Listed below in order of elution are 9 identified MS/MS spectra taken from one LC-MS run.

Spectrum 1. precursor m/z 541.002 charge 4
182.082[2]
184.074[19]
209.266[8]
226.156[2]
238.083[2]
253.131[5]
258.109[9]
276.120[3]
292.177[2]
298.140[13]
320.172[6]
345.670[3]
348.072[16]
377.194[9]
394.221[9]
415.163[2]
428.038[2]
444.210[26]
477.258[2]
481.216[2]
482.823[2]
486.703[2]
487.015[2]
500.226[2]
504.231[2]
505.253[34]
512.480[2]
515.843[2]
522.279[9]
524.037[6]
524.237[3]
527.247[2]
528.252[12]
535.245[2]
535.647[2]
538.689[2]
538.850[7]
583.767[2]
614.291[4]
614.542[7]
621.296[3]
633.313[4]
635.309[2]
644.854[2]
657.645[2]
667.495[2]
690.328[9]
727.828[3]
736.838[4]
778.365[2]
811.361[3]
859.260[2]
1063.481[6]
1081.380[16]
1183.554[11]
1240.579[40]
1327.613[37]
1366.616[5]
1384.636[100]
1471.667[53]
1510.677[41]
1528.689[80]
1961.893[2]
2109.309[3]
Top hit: RYGQQGSGSGQSPSRGRHGSD
Posterior probability: 99%
What each peak is: 528.252: y10²⁺ | 1183.554: y11 | 1240.579: y12 | 1327.613: y13 | 1384.636: y14 | 1471.667: y15 | 1528.689: y16 | 320.172: b2 | 377.194: b3 | 505.253: b4 | 253.131: b4²⁺ | 633.313: b5 | 690.328: b6 | 345.670: b6²⁺ | 583.767: y11-NH3²⁺ | 1366.616: y14-H2O | 727.828: y15-NH3²⁺ | 1510.677: y16-H2O | 481.216: b10-NH3²⁺ | 292.177: a2 | 477.258: a4

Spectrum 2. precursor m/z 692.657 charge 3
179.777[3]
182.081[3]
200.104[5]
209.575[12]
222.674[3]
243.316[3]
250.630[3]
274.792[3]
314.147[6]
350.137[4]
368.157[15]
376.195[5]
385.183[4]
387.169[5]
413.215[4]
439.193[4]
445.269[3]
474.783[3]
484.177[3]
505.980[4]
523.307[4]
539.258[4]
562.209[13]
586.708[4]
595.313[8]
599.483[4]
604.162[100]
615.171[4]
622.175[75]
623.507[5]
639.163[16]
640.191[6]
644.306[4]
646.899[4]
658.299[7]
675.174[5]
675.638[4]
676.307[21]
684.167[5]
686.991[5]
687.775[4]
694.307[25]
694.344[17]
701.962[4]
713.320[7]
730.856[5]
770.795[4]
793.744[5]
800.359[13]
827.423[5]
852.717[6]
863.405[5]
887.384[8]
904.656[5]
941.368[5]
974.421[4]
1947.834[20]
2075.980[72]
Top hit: KPRNQGGYGGSSSSSSYGSGR
Posterior probability: 90%
What each peak is: 376.195: y4 | 539.258: y5 | 713.320: y7 | 800.359: y8 | 887.384: y9 | 974.421: y10 | 1947.834: y20 | 686.991: p-NH3³⁺

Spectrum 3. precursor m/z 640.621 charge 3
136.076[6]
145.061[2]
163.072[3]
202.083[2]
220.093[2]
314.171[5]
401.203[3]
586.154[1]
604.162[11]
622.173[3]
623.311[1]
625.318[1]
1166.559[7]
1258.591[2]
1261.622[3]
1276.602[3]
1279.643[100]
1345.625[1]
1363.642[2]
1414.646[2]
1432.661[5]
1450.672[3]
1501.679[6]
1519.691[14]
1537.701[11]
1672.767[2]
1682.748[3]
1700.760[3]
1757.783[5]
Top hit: KPRNQGGYGGSSSSSSYGSG
Posterior probability: 90%
What each peak is: 163.072: y2 | 220.093: y3 | 1276.602: b13 | 1363.642: b14 | 1450.672: b15 | 1537.701: b16 | 1700.760: b17 | 1757.783: b18 | 145.061: y2-H2O | 202.083: y3-H2O | 1258.591: b13-H2O | 1345.625: b14-H2O | 1432.661: b15-H2O | 1519.691: b16-H2O | 1682.748: b17-H2O | 1672.767: a17 | 136.076: immonium Y

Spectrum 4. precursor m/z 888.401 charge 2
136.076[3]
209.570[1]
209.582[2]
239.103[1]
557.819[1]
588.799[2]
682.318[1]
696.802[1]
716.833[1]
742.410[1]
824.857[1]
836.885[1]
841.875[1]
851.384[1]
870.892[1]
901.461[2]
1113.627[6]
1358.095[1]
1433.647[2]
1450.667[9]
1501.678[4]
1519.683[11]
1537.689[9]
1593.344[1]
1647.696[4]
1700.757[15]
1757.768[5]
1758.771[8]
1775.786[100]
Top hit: KPRNQGGYGGSSSSSSYG
Posterior probability: 90%
What each peak is: 239.103: y2 | 1647.696: y17 | 901.461: b8 | 682.318: b14²⁺ | 1450.667: b15 | 1537.689: b16 | 1700.757: b17 | 1433.647: b15-NH3 | 716.833: b15-H2O²⁺ | 1519.683: b16-H2O | 841.875: b17-H2O²⁺ | 1775.786: p | 136.076: immonium Y

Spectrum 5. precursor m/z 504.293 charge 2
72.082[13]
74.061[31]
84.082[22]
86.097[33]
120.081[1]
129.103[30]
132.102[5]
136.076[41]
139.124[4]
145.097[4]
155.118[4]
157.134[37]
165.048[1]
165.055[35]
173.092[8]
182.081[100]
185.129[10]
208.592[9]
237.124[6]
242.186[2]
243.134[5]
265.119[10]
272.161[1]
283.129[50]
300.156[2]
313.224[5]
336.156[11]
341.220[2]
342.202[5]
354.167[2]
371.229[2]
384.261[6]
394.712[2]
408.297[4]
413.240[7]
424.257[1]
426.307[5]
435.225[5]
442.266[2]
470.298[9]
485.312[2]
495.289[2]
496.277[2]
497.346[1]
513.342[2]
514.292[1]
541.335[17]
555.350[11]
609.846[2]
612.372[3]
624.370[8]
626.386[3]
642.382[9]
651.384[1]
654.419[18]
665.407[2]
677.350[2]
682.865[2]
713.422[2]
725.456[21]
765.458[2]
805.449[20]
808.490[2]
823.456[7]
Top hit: AIKIEVATY
Posterior probability: 99%
What each peak is: 182.081: y1 | 283.129: y2 | 354.167: y3 | 823.456: y7 | 185.129: b2 | 313.224: b3 | 426.307: b4 | 555.350: b5 | 654.419: b6 | 725.456: b7 | 265.119: y2-H2O | 336.156: y3-H2O | 435.225: y4-H2O | 677.350: y6-H2O | 805.449: y7-H2O | 408.297: b4-H2O | 808.490: b8-H2O | 157.134: a2 | 495.289: p-H2O²⁺ | 145.097: internal-AT-CO | 173.092: internal-AT | 242.186: internal-IK | 243.134: internal-IE | 272.161: internal-VAT | 300.156: internal-EVA | 342.202: internal-IEV | 371.229: internal-KIE | 413.240: internal-IEVA | 470.298: internal-KIEV | 72.082: immonium V | 74.061: immonium T | 84.082: immonium K-NH3 | 86.097: immonium L/I | 136.076: immonium Y

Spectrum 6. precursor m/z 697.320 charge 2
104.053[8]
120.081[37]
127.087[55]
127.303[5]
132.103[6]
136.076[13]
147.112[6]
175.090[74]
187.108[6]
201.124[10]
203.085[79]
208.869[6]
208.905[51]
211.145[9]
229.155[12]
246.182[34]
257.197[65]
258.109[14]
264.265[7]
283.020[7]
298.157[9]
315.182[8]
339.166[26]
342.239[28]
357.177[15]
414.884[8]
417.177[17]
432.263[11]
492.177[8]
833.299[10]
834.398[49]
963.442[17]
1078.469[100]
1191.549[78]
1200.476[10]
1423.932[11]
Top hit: AMIDEGETDWKV
Posterior probability: 99%
What each peak is: 246.182: y2 | 432.263: y3 | 834.398: y7 | 963.442: y8 | 1078.469: y9 | 1191.549: y10 | 203.085: b2 | 229.155: y2-NH3 | 298.157: b3-H2O | 175.090: a2 | 315.182: internal-WK | 104.053: immonium M

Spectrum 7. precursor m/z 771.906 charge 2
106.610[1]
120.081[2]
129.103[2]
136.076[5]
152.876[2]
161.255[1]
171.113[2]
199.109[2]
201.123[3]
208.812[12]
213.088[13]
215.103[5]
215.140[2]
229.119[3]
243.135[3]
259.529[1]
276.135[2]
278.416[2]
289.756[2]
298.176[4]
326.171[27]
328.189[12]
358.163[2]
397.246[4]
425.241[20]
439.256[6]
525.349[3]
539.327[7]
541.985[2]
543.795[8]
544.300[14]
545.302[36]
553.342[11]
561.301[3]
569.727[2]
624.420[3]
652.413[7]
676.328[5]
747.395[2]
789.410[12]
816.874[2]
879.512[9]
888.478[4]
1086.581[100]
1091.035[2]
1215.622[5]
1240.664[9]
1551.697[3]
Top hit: VDLEPTVIDEVRTG
Posterior probability: 99%
What each peak is: 561.301: y5 | 676.328: y6 | 789.410: y7 | 888.478: y8 | 1086.581: y10 | 543.795: y10²⁺ | 1215.622: y11 | 215.103: b2 | 328.189: b3 | 298.176: internal-PTV | 358.163: internal-DLE

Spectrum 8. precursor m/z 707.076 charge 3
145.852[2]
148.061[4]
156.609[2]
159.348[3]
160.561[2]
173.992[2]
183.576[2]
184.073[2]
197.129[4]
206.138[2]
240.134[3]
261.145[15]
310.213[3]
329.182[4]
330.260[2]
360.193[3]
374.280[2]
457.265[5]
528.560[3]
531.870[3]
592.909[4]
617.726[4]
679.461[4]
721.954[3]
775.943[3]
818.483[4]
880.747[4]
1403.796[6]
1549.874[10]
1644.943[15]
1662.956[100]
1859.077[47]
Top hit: EKAKPALEDLRQGLLPVLE
Posterior probability: 90%
What each peak is: 148.061: y1 | 261.145: y2 | 457.265: y4 | 329.182: b3 | 1549.874: b14 | 1662.956: b15 | 1859.077: b17 | 240.134: b2-H2O | 1644.943: b15-H2O | 197.129: internal-PV | 310.213: internal-LPV

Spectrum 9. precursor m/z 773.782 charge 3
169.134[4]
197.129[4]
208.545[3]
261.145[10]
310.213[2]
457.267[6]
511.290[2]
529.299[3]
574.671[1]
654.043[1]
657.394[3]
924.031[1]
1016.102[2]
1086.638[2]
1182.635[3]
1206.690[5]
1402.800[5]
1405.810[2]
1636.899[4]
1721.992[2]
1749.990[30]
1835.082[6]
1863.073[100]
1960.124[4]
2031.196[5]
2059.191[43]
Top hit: LSEKAKPALEDLRQGLLPVLE
Posterior probability: 90%
What each peak is: 261.145: y2 | 457.267: y4 | 529.299: b5 | 657.394: b6 | 1182.635: b11 | 1636.899: b15 | 1749.990: b16 | 1863.073: b17 | 1960.124: b18 | 2059.191: b19 | 1086.638: b20²⁺ | 511.290: b5-H2O | 1721.992: a16 | 1835.082: a17 | 2031.196: a19 | 169.134: internal-PV-CO | 197.129: internal-PV | 310.213: internal-LPV

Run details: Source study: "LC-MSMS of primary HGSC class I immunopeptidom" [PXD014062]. The biological material was derived from Homo sapiens. Conditions of this sample: material: ovarian tumor tissue; clinical group: high-grade serous ovarian carcinoma; extract: MHC class I immunoprecipitated peptides (W6/32). Prep note: protease digestion skipped. The peptides were measured on Q Exactive HF.